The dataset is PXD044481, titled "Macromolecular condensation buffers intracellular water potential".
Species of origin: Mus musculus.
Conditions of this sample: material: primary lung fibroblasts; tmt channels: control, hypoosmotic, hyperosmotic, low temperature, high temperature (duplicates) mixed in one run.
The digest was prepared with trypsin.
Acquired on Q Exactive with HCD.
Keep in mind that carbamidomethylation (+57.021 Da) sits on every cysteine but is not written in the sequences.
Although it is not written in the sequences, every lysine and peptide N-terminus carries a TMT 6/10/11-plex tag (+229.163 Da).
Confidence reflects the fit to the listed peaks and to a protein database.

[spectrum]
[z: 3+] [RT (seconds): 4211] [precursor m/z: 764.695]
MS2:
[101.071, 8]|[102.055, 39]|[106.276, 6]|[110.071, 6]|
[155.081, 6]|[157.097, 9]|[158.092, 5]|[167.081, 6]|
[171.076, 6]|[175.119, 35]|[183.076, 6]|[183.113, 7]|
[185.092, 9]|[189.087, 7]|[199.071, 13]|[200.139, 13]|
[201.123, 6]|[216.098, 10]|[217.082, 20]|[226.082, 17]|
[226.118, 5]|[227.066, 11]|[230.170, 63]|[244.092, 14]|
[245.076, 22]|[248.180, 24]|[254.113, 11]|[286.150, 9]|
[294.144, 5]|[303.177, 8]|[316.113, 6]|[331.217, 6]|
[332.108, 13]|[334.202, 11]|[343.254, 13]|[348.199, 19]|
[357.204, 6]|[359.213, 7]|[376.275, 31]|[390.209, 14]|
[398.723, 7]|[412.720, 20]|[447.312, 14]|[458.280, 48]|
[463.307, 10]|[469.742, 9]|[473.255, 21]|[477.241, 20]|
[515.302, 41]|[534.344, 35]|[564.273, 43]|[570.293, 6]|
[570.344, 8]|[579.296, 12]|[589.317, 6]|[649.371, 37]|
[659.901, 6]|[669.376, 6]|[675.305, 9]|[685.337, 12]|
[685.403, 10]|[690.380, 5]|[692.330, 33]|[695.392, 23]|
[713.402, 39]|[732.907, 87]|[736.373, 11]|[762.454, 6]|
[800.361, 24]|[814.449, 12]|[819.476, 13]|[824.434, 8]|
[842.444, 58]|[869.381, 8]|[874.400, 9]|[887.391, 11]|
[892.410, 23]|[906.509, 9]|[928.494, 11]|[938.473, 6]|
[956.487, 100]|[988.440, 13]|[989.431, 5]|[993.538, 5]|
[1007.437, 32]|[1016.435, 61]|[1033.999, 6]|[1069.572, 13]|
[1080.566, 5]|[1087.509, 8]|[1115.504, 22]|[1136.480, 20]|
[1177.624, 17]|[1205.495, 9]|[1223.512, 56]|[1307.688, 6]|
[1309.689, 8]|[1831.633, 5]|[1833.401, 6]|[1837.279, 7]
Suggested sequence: LDGPTENISEDEAQSSSQR
Conf.: 99%
Modifications: only the fixed ones
Backbone bonds with an ion: 16 of 18
Source protein: La ribonucleoprotein 1B (Larp1b, F6U5V1)
Protein positions: 258-276
Taxon: Mus musculus
Interpreted peaks:
101.07  imm. Q
102.06  imm. E
158.09  y1-NH3
175.12  y1
230.17  tag ion
286.15  y2-NH3
303.18  y2
316.11  internal DEA
332.11  internal SED
343.25  b1
390.21  y3
458.28  b2
477.24  y4
515.30  b3
564.27  y5
675.31  y6-NH3
685.40  a5
692.33  y6
695.39  b5-H2O
713.40  b5
814.45  a6
824.43  b6-H2O
842.44  b6
874.40  y8-H2O
892.41  y8
928.49  a7
938.47  b7-H2O
956.49  b7
989.43  y9-H2O
1007.44  y9
1069.57  b8
1136.48  y10
1205.50  y11-H2O
1223.51  y11